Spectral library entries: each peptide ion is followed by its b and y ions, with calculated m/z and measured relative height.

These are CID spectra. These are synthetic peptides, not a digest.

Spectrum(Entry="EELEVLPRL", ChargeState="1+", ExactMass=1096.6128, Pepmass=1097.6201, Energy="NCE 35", mass=[372.177, 385.256, 498.340, 501.219, 597.408, 600.288, 713.372, 726.451, 810.424, 839.535, 966.525, 968.578], rel_int=[0.02, 0.08, 0.05, 0.03, 0.50, 0.04, 0.03, 0.17, 0.01, 1.00, 0.50, 0.40], assignment=["b3", "y3", "y4", "b4", "y5", "b5", "b6", "y6", "b7", "y7", "b8", "y8"])

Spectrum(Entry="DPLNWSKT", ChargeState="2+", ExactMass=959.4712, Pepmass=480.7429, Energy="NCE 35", mass=[213.087, 248.160, 261.140, 318.161, 326.171, 335.193, 374.703, 421.214, 423.229, 440.214, 521.272, 626.293, 635.315, 713.325, 748.399, 841.420, 845.452], rel_int=[0.15, 0.18, 0.01, 0.01, 0.44, 0.28, 0.24, 0.50, 0.46, 0.43, 0.59, 0.42, 1.00, 0.77, 0.37, 0.92, 0.01], assignment=["b2", "y2", "y4^2+", "y5^2+", "b3", "y3", "y6^2+", "b7^2+", "y7^2+", "b4", "y4", "b5", "y5", "b6", "y6", "b7", "y7"])

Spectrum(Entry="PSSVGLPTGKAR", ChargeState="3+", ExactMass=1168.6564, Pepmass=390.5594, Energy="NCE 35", mass=[175.119, 185.092, 216.140, 246.156, 266.664, 272.124, 315.190, 371.193, 371.732, 374.251, 400.243, 428.214, 431.272, 449.777, 462.761, 493.293, 498.280, 532.320, 536.809, 541.298, 629.373, 638.351, 739.398, 742.457, 796.420, 799.478, 898.547], rel_int=[0.03, 0.13, 0.02, 0.04, 0.02, 0.03, 0.82, 0.08, 0.11, 0.04, 0.26, 0.06, 0.15, 0.16, 0.01, 0.98, 0.02, 0.16, 1.00, 0.27, 0.26, 0.01, 0.01, 0.01, 0.01, 0.02, 0.01], assignment=["y1", "b2", "y4^2+", "y2", "y5^2+", "b3", "y6^2+", "b4", "y7^2+", "y3", "y8^2+", "b5", "y4", "y9^2+", "b10^2+", "y10^2+", "b11^2+", "y5", "y11^2+", "b6", "y6", "b7", "b8", "y7", "b9", "y8", "y9"])

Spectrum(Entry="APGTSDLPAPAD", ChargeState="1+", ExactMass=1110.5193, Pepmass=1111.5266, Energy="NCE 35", mass=[327.166, 373.172, 414.198, 470.225, 529.225, 583.309, 642.309, 698.336, 739.362, 785.368, 810.399, 886.415, 907.452, 943.437, 978.489, 1040.490], rel_int=[0.01, 0.02, 0.01, 0.52, 0.09, 0.26, 0.64, 0.02, 0.12, 0.02, 1.00, 0.02, 0.06, 0.13, 0.47, 0.11], assignment=["b4", "y4", "b5", "y5", "b6", "y6", "b7", "y7", "b8", "y8", "b9", "y9", "b10", "y10", "b11", "y11"])

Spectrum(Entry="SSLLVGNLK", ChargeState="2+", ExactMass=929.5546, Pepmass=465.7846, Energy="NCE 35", mass=[147.113, 175.071, 216.134, 260.197, 288.155, 322.211, 374.240, 378.753, 401.239, 422.269, 431.261, 500.308, 530.330, 557.329, 643.414, 671.372, 756.498, 784.456, 843.530], rel_int=[0.03, 0.09, 0.01, 0.06, 0.27, 0.02, 0.11, 0.34, 0.50, 0.05, 1.00, 0.49, 1.00, 0.06, 0.63, 0.03, 0.31, 0.04, 0.01], assignment=["y1", "b2", "y4^2+", "y2", "b3", "y6^2+", "y3", "y7^2+", "b4", "y8^2+", "y4", "b5", "y5", "b6", "y6", "b7", "y7", "b8", "y8"])

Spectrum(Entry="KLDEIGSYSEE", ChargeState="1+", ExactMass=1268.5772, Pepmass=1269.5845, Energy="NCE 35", mass=[357.213, 364.135, 486.256, 527.198, 599.340, 614.230, 656.361, 671.252, 743.393, 784.336, 906.457, 913.379, 993.489, 1028.406, 1122.531, 1141.490], rel_int=[0.01, 0.01, 0.06, 0.03, 0.30, 0.02, 0.12, 0.05, 0.20, 0.17, 0.87, 0.13, 0.38, 0.04, 1.00, 0.06], assignment=["b3", "y3", "b4", "y4", "b5", "y5", "b6", "y6", "b7", "y7", "b8", "y8", "b9", "y9", "b10", "y10"])

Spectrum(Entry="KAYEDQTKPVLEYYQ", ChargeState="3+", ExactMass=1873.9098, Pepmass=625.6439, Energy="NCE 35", mass=[182.105, 200.139, 304.140, 310.140, 363.203, 368.169, 418.693, 473.203, 482.740, 492.245, 520.277, 531.267, 570.800, 580.801, 602.246, 607.272, 634.830, 637.343, 692.343, 701.864, 715.330, 735.331, 756.864, 783.396, 836.378, 838.396, 864.928, 873.915, 911.451, 964.473, 1039.546, 1061.526, 1140.594, 1160.595, 1268.652, 1273.679, 1402.721, 1512.722], rel_int=[0.01, 0.01, 0.01, 0.11, 0.01, 0.01, 0.01, 0.11, 0.03, 0.01, 0.01, 0.01, 0.01, 0.03, 0.04, 0.03, 0.01, 0.08, 0.01, 0.43, 0.02, 0.02, 0.01, 0.73, 0.05, 0.01, 1.00, 0.02, 0.03, 0.01, 0.01, 0.01, 0.01, 0.01, 0.01, 0.01, 0.01, 0.01], assignment=["b3^2+", "b2", "b5^2+", "y2", "b3", "b6^2+", "b7^2+", "y3", "b8^2+", "b4", "y8^2+", "b9^2+", "y9^2+", "b10^2+", "y4", "b5", "y10^2+", "b11^2+", "y11^2+", "b12^2+", "y5", "b6", "y12^2+", "b13^2+", "b7", "y13^2+", "b14^2+", "y14^2+", "y7", "b8", "y8", "b9", "y9", "b10", "y10", "b11", "b12", "y12"])